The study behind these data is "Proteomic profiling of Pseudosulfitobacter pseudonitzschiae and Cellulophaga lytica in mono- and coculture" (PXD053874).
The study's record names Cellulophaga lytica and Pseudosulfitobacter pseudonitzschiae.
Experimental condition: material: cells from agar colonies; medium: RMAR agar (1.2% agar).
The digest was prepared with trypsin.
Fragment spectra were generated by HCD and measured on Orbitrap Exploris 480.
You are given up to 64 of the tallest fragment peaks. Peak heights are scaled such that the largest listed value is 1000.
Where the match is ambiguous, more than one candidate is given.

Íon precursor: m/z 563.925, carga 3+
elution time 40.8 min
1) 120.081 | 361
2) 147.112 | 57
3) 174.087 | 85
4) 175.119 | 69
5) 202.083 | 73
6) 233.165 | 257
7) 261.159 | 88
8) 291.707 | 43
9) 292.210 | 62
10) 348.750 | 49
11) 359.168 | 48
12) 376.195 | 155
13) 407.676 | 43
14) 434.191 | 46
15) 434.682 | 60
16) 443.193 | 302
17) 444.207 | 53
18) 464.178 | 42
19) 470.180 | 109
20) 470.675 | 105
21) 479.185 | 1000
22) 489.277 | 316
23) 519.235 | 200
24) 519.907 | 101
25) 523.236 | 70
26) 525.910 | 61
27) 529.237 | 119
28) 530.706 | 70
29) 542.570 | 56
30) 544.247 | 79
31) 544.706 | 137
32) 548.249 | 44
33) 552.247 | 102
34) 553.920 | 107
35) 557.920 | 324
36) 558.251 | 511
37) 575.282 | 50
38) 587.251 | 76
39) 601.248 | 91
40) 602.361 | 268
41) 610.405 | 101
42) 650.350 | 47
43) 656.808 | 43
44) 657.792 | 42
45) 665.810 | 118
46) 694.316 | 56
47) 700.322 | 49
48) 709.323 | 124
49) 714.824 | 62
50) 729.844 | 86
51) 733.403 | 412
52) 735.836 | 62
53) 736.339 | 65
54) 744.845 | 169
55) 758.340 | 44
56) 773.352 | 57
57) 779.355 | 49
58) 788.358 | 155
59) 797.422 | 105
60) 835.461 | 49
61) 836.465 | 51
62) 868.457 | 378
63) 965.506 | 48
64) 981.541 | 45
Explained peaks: 120.081 is Imm-F, 174.087 is a2, 175.119 is y1, 202.083 is b2, 359.168 is y3-NH3, 376.195 is y3, 434.682 is y7-H2O²⁺, 489.277 is y4, 525.910 is y14³⁺, 557.920 is precursor-H2O³⁺, 558.251 is precursor-NH3³⁺, 602.361 is y5, 656.808 is y11-H2O²⁺, 665.810 is y11²⁺, 700.322 is y12-H2O²⁺, 709.323 is y12²⁺, 733.403 is y6, 735.836 is y13-H2O²⁺, 736.339 is y13-H2O²⁺ 13C, 744.845 is y13²⁺, 779.355 is y14-H2O²⁺, 788.358 is y14²⁺
Match: NSASPISFDMLLNSR + a calcium ion in place of two protons (+37.947 Da) (site open) (confidence 90%)
Organism: Cellulophaga lytica